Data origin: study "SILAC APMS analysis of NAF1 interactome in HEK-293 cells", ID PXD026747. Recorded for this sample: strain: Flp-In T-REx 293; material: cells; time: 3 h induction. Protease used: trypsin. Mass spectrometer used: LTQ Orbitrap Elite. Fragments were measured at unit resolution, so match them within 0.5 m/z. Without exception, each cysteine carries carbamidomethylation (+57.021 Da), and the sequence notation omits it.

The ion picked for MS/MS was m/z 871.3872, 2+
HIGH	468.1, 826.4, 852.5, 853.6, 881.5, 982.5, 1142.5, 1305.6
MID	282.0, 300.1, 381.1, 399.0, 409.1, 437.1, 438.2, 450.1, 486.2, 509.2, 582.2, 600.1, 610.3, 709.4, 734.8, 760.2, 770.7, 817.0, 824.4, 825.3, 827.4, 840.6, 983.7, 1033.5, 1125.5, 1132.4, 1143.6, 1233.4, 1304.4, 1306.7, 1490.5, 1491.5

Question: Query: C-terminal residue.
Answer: Lysine (K)

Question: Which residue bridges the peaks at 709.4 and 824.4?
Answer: The difference is 115.0, which corresponds to aspartate (D), residue mass 115.0.

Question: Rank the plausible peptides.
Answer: SDAYYCTGDVTAWTK[+4.0251], probability 0.99

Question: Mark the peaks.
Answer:
- 1142.5: y10
- 1305.6: y11
- 982.5: y9
- 881.5: y8
- 600.1: b5
- 610.3: y5
- 734.8: y12^2+
- 1306.7: y11 isotope
- 1143.6: y10 isotope
- 1490.5: b13
- 437.1: b4
- 1304.4: b12
- 438.2: y3
- 1132.4: b10
- 983.7: y9 isotope
- 509.2: y4
- 760.2: b6
- 1125.5: y10-NH3
- 709.4: y6
- 824.4: y7
- 582.2: b5-H2O
- 1233.4: b11
- 409.1: a4
- 1491.5: b13 isotope